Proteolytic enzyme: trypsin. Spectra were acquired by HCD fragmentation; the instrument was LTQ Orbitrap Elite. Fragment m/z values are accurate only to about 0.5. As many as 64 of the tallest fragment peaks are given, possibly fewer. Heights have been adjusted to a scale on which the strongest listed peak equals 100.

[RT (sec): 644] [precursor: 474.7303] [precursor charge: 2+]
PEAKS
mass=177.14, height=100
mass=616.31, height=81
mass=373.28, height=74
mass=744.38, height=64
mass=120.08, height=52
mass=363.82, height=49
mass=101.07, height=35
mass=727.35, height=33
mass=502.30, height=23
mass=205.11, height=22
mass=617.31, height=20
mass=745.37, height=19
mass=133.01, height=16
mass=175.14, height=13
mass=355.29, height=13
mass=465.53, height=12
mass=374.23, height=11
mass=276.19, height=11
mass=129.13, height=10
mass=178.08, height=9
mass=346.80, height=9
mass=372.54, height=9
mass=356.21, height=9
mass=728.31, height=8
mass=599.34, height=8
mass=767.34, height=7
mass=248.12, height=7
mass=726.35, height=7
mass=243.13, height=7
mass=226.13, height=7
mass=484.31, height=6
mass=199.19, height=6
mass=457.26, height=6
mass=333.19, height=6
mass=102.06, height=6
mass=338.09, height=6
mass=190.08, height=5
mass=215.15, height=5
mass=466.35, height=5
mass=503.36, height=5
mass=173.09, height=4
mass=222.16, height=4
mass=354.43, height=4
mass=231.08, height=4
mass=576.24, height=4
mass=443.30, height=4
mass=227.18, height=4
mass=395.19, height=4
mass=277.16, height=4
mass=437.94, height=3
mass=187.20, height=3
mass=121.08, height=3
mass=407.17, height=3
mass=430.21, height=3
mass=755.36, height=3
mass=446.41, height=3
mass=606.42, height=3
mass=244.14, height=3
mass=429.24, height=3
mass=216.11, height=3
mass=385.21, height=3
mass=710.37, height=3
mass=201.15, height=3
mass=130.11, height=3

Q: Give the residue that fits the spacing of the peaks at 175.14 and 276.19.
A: The distance between the peaks is 101.05, which fits the residue mass of threonine (T), 101.05.

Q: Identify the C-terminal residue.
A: R = arginine.

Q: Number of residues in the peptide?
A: Its length is 8 residues.

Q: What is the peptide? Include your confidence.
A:
1. GFQNEPTR (prob. 0.99)

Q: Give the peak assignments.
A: 177.14 a2; 616.31 y5; 373.28 y3; 744.38 y6; 120.08 Imm-F; 363.82 y6-H2O^2; 727.35 y6-NH3; 502.30 y4; 205.11 b2; 617.31 y5+i; 745.37 y6+i; 175.14 y1; 355.29 y3-H2O; 465.53 prec-H2O^2; 374.23 y3+i; 276.19 y2; 728.31 y6-NH3+i; 599.34 y5-NH3; 726.35 y6-H2O; 484.31 y4-H2O; 333.19 b3; 503.36 y4+i; 576.24 b5; 187.20 b2-H2O; 430.21 b4-NH3; 429.24 b4-H2O